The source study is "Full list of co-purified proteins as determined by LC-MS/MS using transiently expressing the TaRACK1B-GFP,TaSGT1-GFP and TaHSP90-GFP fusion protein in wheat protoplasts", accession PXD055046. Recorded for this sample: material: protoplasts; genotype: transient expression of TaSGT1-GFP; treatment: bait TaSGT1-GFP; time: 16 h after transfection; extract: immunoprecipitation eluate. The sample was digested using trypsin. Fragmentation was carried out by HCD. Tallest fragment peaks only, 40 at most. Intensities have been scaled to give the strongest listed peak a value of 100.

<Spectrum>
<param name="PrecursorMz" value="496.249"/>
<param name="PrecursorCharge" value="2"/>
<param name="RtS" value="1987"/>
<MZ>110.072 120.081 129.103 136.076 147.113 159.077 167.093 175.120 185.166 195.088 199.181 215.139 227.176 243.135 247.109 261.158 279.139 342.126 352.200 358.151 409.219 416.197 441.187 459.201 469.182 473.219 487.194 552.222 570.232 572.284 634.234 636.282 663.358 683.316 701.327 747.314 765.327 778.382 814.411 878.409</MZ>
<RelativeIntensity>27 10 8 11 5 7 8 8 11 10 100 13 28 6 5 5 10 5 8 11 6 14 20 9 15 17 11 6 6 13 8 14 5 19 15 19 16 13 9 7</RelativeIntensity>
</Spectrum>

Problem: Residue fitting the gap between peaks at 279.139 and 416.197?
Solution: For a gap of 137.058, the match is histidine (H), with residue mass 137.059.

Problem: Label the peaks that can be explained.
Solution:
ion	m/z
Imm-H	110.072
Imm-Y	136.076
internal-GH-CO	167.093
internal-GH	195.088
a2	199.181
y2-CH4SO	215.139
b2	227.176
internal-LE	243.135
y2	279.139
internal-GHM[Oxidation]	342.126
y3-CH4SO	352.200
internal-YGH	358.151
y4-CH4SO	409.219
y3	416.197
y4	473.219
internal-EYGH	487.194
y5-CH4SO	572.284
y5	636.282
y6-CH4SO	701.327
y6-H2O	747.314
y6	765.327
y7-CH4SO	814.411
y7	878.409

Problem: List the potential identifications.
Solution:
1) LLEYGHM[Oxidation]L: 0.99

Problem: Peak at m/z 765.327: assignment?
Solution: The peak at m/z 765.327 is the ion y6, which here means the last 6 residues (EYGHML), charge 1+.

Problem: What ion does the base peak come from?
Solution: Peak m/z 199.181 -> a2: the first 2 residues (LL), charge 1+, minus CO.